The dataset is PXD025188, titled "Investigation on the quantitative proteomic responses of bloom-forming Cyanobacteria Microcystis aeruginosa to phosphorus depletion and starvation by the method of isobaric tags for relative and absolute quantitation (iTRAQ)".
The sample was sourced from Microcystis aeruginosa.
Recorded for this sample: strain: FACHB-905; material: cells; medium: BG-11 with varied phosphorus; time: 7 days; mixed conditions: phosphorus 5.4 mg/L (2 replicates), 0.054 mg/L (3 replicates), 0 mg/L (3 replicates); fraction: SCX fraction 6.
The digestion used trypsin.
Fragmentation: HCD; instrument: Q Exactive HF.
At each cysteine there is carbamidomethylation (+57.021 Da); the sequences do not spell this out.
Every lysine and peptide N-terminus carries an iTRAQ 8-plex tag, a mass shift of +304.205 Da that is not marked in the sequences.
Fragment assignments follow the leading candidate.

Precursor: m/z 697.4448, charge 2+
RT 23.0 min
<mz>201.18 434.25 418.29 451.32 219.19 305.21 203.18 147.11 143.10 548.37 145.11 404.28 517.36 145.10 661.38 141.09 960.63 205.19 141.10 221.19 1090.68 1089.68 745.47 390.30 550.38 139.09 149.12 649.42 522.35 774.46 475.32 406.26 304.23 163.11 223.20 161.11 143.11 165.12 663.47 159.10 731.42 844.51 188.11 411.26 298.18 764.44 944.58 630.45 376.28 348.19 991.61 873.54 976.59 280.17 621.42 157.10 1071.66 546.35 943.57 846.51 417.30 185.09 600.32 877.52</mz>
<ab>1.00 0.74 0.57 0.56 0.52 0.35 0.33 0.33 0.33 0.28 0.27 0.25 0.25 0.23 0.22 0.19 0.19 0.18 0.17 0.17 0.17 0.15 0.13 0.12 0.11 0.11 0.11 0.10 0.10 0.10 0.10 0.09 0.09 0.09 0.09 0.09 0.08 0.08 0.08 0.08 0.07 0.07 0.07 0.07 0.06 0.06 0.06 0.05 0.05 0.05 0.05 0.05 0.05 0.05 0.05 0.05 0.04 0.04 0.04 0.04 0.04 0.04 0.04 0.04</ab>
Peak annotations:
m/z 305.21: whole tag
m/z 390.30: a1
m/z 418.29: b1
m/z 451.32: y1
m/z 517.36: b2
m/z 548.37: y2
m/z 630.45: b3
m/z 649.42: y3
m/z 745.47: b4
m/z 764.44: y4
m/z 846.51: b5
m/z 877.52: y5
m/z 943.57: b6
m/z 976.59: y6
Putative peptide: IVIDTPK (confidence 0.99)
Mass error: -3.7 ppm | Observed mass: 1392.875 Da